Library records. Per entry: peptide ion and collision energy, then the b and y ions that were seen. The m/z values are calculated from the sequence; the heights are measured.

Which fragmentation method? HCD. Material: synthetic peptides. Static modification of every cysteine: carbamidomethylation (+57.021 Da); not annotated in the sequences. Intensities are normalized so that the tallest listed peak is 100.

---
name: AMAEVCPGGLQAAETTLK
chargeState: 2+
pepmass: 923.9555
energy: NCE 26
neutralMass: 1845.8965
ms2:
  - [147.113, 2, "y1+"]
  - [203.085, 6, "b2+"]
  - [260.197, 2, "y2+"]
  - [274.122, 8, "b3+"]
  - [361.245, 2, "y3+"]
  - [403.165, 23, "b4+"]
  - [462.292, 4, "y4+"]
  - [502.233, 21, "b5+"]
  - [591.335, 4, "y5+"]
  - [593.327, 11, "y12++"]
  - [662.264, 25, "b6+"]
  - [662.372, 3, "y6+"]
  - [673.343, 27, "y13++"]
  - [722.877, 3, "y14++"]
  - [733.409, 5, "y7+"]
  - [787.398, 2, "y15++"]
  - [816.338, 2, "b8+"]
  - [822.917, 5, "y16++"]
  - [861.468, 6, "y8+"]
  - [974.552, 3, "y9+"]
  - [986.443, 2, "b10+"]
  - [1031.573, 5, "y10+"]
  - [1088.595, 7, "y11+"]
  - [1185.647, 100, "y12+"]
  - [1345.678, 43, "y13+"]
  - [1444.746, 9, "y14+"]

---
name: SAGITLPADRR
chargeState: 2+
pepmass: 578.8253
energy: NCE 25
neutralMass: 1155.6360
ms2:
  - [159.076, 2, "b2+"]
  - [175.119, 17, "y1+"]
  - [216.098, 8, "b3+"]
  - [307.672, 5, "y5++"]
  - [329.182, 8, "b4+"]
  - [331.220, 100, "y2+"]
  - [364.214, 5, "y6++"]
  - [414.738, 9, "y7++"]
  - [430.230, 11, "b5+"]
  - [446.247, 1, "y3+"]
  - [471.280, 1, "y8++"]
  - [499.791, 12, "y9++"]
  - [535.309, 2, "y10++"]
  - [543.314, 27, "b6+"]
  - [614.337, 26, "y5+"]
  - [727.421, 4, "y6+"]
  - [826.430, 30, "b9+"]
  - [828.469, 11, "y7+"]
  - [982.532, 7, "b10+"]

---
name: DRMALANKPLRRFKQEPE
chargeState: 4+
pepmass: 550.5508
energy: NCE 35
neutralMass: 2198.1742
ms2:
  - [148.060, 26, "y1+"]
  - [245.113, 100, "y2+"]
  - [272.135, 11, "b2+"]
  - [403.176, 7, "b3+"]
  - [474.213, 42, "b4+"]
  - [474.942, 3, "b12+++"]
  - [476.609, 1, "y11+++"]
  - [514.623, 3, "y12+++"]
  - [538.302, 4, "y13+++"]
  - [566.663, 7, "b14+++"]
  - [587.297, 27, "b5+"]
  - [599.676, 3, "y15+++"]
  - [609.349, 11, "b15+++"]
  - [650.362, 29, "y10++"]
  - [652.363, 86, "b16+++"]
  - [658.334, 14, "b6+"]
  - [684.714, 3, "b17+++"]
  - [695.390, 3, "y17+++"]
  - [714.410, 5, "y11++"]
  - [771.431, 11, "y12++"]
  - [772.377, 7, "b7+"]
  - [806.950, 10, "y13++"]

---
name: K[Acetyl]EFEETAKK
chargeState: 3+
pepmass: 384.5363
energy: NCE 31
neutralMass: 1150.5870
ms2:
  - [147.113, 42, "y1+"]
  - [173.626, 5, "y3++"]
  - [224.150, 20, "y4++"]
  - [275.208, 47, "y2+"]
  - [300.155, 100, "b2+"]
  - [346.245, 57, "y3+"]
  - [353.193, 2, "y6++"]
  - [426.727, 21, "y7++"]
  - [447.224, 93, "b3+"]
  - [447.293, 77, "y4+"]
  - [491.248, 2, "y8++"]
  - [503.248, 1, "b8++"]
  - [576.266, 18, "b4+"]
  - [705.378, 38, "y6+"]
  - [852.446, 5, "y7+"]

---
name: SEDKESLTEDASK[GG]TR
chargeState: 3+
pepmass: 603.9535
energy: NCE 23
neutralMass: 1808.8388
ms2:
  - [175.119, 5, "y1+"]
  - [217.082, 22, "b2+"]
  - [276.167, 26, "y2+"]
  - [303.172, 12, "y4++"]
  - [332.109, 4, "b3+"]
  - [338.643, 8, "b6++"]
  - [338.690, 16, "y5++"]
  - [395.185, 3, "b7++"]
  - [396.204, 22, "y6++"]
  - [445.709, 15, "b8++"]
  - [460.204, 3, "b4+"]
  - [460.725, 18, "y7++"]
  - [510.230, 11, "b9++"]
  - [511.249, 26, "y8++"]
  - [518.305, 27, "y3+"]
  - [567.743, 62, "b10++"]
  - [603.262, 37, "b11++"]
  - [605.337, 100, "y4+"]
  - [611.307, 3, "y10++"]
  - [646.778, 8, "b12++"]
  - [675.828, 3, "y11++"]
  - [676.278, 6, "b6+"]
  - [676.374, 40, "y5+"]
  - [739.876, 5, "y12++"]
  - [767.847, 15, "b13++"]
  - [789.362, 34, "b7+"]
  - [791.401, 66, "y6+"]
  - [797.389, 37, "y13++"]
  - [818.371, 6, "b14++"]
  - [861.911, 2, "y14++"]
  - [890.410, 22, "b8+"]
  - [920.443, 28, "y7+"]
  - [1019.453, 11, "b9+"]
  - [1021.491, 8, "y8+"]
  - [1134.480, 14, "b10+"]
  - [1205.517, 5, "b11+"]

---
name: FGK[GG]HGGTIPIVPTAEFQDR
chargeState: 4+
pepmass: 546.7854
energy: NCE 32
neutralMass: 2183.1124
ms2:
  - [175.119, 24, "y1+"]
  - [283.140, 3, "y4++"]
  - [290.146, 4, "y2+"]
  - [400.196, 5, "b7++"]
  - [418.204, 11, "y3+"]
  - [447.235, 3, "b3+"]
  - [456.738, 49, "b8++"]
  - [482.230, 64, "y8++"]
  - [505.264, 67, "b9++"]
  - [531.764, 2, "y9++"]
  - [561.806, 33, "b10++"]
  - [565.273, 39, "y4+"]
  - [584.294, 3, "b4+"]
  - [611.341, 14, "b11++"]
  - [641.315, 2, "b5+"]
  - [694.315, 33, "y5+"]
  - [765.353, 65, "y6+"]
  - [799.385, 17, "b7+"]
  - [866.400, 52, "y7+"]
  - [912.469, 45, "b8+"]
  - [963.453, 100, "y8+"]
  - [1009.521, 3, "b9+"]
  - [1062.521, 3, "y9+"]
  - [1122.605, 10, "b10+"]
  - [1221.674, 4, "b11+"]

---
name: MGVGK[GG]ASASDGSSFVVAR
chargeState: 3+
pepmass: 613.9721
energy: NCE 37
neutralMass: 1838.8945
ms2:
  - [175.119, 55, "y1+"]
  - [189.069, 58, "b2+"]
  - [246.156, 32, "y2+"]
  - [288.138, 12, "b3+"]
  - [345.224, 63, "y3+"]
  - [444.293, 100, "y4+"]
  - [587.297, 12, "b5+"]
  - [591.361, 84, "y5+"]
  - [658.334, 15, "b6+"]
  - [678.393, 100, "y6+"]
  - [765.425, 32, "y7+"]
  - [816.403, 9, "b8+"]
  - [822.447, 95, "y8+"]
  - [937.474, 57, "y9+"]
  - [1024.506, 54, "y10+"]
  - [1095.543, 21, "y11+"]
  - [1182.575, 40, "y12+"]
  - [1253.612, 33, "y13+"]

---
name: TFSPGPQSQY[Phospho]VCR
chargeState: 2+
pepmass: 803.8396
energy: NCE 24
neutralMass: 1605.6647
ms2:
  - [249.123, 3, "b2+"]
  - [336.155, 2, "b3+"]
  - [559.228, 4, "y8++"]
  - [587.739, 2, "y9++"]
  - [636.266, 100, "y10++"]
  - [677.248, 1, "y4+"]
  - [679.782, 45, "y11++"]
  - [892.338, 3, "y6+"]
  - [1117.450, 3, "y8+"]
  - [1174.471, 3, "y9+"]
  - [1271.524, 5, "y10+"]
  - [1272.530, 2, "b11+"]
  - [1358.556, 1, "y11+"]

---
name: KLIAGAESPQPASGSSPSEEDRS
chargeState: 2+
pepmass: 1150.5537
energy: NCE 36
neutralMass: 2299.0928
ms2:
  - [242.186, 16, "b2+"]
  - [262.151, 50, "y2+"]
  - [355.270, 37, "b3+"]
  - [377.178, 20, "y3+"]
  - [426.307, 44, "b4+"]
  - [483.329, 20, "b5+"]
  - [506.221, 16, "y4+"]
  - [554.366, 31, "b6+"]
  - [653.281, 11, "y13++"]
  - [683.409, 54, "b7+"]
  - [765.837, 8, "y15++"]
  - [770.441, 72, "b8+"]
  - [809.353, 7, "y16++"]
  - [819.348, 65, "y7+"]
  - [906.380, 21, "y8+"]
  - [993.412, 10, "y9+"]
  - [995.552, 39, "b10+"]
  - [1050.433, 28, "y10+"]
  - [1086.506, 11, "y22++"]
  - [1137.465, 33, "y11+"]
  - [1163.642, 11, "b12+"]
  - [1208.503, 7, "y12+"]
  - [1305.555, 100, "y13+"]
  - [1530.667, 41, "y15+"]
  - [1617.699, 15, "y16+"]

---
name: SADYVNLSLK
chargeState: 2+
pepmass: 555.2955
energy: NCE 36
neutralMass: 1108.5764
ms2:
  - [147.113, 21, "y1+"]
  - [159.076, 100, "b2+"]
  - [260.197, 19, "y2+"]
  - [274.103, 69, "b3+"]
  - [347.229, 51, "y3+"]
  - [437.167, 4, "b4+"]
  - [460.313, 23, "y4+"]
  - [574.356, 56, "y5+"]
  - [673.424, 57, "y6+"]
  - [836.488, 29, "y7+"]
  - [951.515, 45, "y8+"]
  - [1022.552, 2, "y9+"]

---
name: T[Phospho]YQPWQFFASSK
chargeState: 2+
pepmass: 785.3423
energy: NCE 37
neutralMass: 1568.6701
ms2:
  - [147.113, 17, "y1+"]
  - [234.145, 20, "y2+"]
  - [321.177, 24, "y3+"]
  - [345.085, 3, "b2+"]
  - [392.214, 25, "y4+"]
  - [473.143, 5, "b3+"]
  - [539.282, 35, "y5+"]
  - [549.274, 9, "y9++"]
  - [686.351, 42, "y6+"]
  - [814.409, 32, "y7+"]
  - [1000.489, 27, "y8+"]
  - [1097.542, 100, "y9+"]

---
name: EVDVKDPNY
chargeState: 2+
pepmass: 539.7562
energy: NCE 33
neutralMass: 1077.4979
ms2:
  - [182.081, 94, "y1+"]
  - [229.118, 26, "b2+"]
  - [296.124, 20, "y2+"]
  - [344.145, 16, "b3+"]
  - [393.177, 100, "y3+"]
  - [443.214, 10, "b4+"]
  - [508.204, 27, "y4+"]
  - [571.309, 4, "b5+"]
  - [636.299, 74, "y5+"]
  - [686.336, 22, "b6+"]
  - [735.367, 24, "y6+"]
  - [783.388, 8, "b7+"]
  - [850.394, 56, "y7+"]
  - [897.431, 9, "b8+"]

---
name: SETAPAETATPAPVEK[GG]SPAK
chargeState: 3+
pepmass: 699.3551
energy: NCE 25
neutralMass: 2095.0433
ms2:
  - [217.082, 25, "b2+"]
  - [315.203, 2, "y3+"]
  - [318.130, 14, "b3+"]
  - [389.167, 9, "b4+"]
  - [402.235, 2, "y4+"]
  - [485.272, 31, "y8++"]
  - [569.317, 21, "y10++"]
  - [619.841, 5, "y11++"]
  - [644.373, 2, "y5+"]
  - [655.359, 1, "y12++"]
  - [705.883, 3, "y13++"]
  - [770.404, 3, "y14++"]
  - [773.415, 4, "y6+"]
  - [805.923, 2, "y15++"]
  - [854.449, 100, "y16++"]
  - [858.384, 2, "b9+"]
  - [872.484, 2, "y7+"]
  - [889.968, 19, "y17++"]
  - [940.492, 29, "y18++"]
  - [959.432, 3, "b10+"]
  - [969.536, 21, "y8+"]
  - [1040.573, 3, "y9+"]
  - [1127.521, 2, "b12+"]
  - [1137.626, 30, "y10+"]
  - [1238.674, 6, "y11+"]
  - [1309.711, 2, "y12+"]
  - [1410.759, 2, "y13+"]

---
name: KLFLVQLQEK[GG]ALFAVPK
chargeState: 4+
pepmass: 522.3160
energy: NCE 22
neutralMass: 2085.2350
ms2:
  - [244.166, 61, "y2+"]
  - [281.173, 46, "y5++"]
  - [301.207, 9, "b5++"]
  - [337.715, 15, "y6++"]
  - [343.234, 29, "y3+"]
  - [365.237, 33, "b6++"]
  - [389.255, 8, "b3+"]
  - [414.271, 73, "y4+"]
  - [421.779, 10, "b7++"]
  - [447.934, 6, "b10+++"]
  - [453.266, 8, "y11+++"]
  - [494.303, 20, "y8++"]
  - [495.952, 15, "y12+++"]
  - [502.339, 85, "b4+"]
  - [509.308, 9, "b12+++"]
  - [558.824, 18, "y9++"]
  - [561.340, 100, "y5+"]
  - [601.407, 85, "b5+"]
  - [622.854, 41, "y10++"]
  - [671.398, 8, "b10++"]
  - [674.424, 29, "y6+"]
  - [679.396, 99, "y11++"]
  - [706.917, 78, "b11++"]
  - [729.466, 45, "b6+"]
  - [743.425, 45, "y12++"]
  - [745.461, 12, "y7+"]
  - [763.459, 67, "b12++"]
  - [836.993, 19, "b13++"]
  - [842.550, 16, "b7+"]